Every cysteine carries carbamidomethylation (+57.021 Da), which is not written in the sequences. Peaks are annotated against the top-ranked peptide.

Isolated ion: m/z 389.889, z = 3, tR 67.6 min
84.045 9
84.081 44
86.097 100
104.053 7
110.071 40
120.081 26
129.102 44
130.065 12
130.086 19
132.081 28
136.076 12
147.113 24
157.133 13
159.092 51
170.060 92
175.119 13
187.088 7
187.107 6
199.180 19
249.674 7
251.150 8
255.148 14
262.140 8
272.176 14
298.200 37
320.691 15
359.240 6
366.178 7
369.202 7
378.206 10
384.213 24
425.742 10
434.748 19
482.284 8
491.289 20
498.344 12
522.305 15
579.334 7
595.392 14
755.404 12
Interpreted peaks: 84.08 [imm. K-NH3], 86.10 [imm. L/I], 110.07 [imm. H], 129.10 [y1-H2O], 130.09 [y1-NH3], 147.11 [y1], 159.09 [imm. W], 187.11 [y3-NH3(2+)], 251.15 [internal-HL], 262.14 [y2], 272.18 [a2], 320.69 [y5(2+)], 366.18 [internal-LDH], 369.20 [y6-H2O(2+)], 378.21 [y6(2+)], 384.21 [precursor-NH3(3+)], 425.74 [y7-H2O(2+)], 434.75 [y7(2+)], 482.28 [y8-H2O(2+)], 491.29 [y8(2+)], 755.40 [y6]
Best candidate: WLLDHLKDK
P(correct): 0.99
PTMs: none | Formula: C55H86N14O14 | Intensity explained: 58% | Source protein: Glucose-6-phosphate isomerase (NEMVEDRAFT_v1g189712, A7SGU1) | Location: 228-236 | Organism: Nematostella vectensis | Stretches of unproven order: H5-K7

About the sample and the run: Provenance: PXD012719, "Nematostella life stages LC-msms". organism=Nematostella vectensis. Proteins were subjected to digestion with trypsin. Note that the data were acquired on Q Exactive with HCD fragmentation.